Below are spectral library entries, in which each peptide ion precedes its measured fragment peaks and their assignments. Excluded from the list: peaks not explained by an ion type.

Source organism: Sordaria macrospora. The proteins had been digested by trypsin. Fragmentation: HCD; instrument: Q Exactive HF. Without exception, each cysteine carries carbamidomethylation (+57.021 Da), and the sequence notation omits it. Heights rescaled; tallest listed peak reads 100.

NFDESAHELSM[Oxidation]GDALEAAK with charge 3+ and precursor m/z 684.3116
147.113	20	y1
218.151	26	y2
234.124	100	a2
245.093	8	b2-NH3
262.118	8	b2
267.109	7	int HE
289.188	25	y3
418.229	21	y4
425.178	8	int ESAH
531.314	6	y5
602.348	24	y6
774.398	23	y8
857.430	6	y9-CH4SO
944.460	19	y10-CH4SO
1008.455	8	y10
1121.538	8	y11
Certainty: probable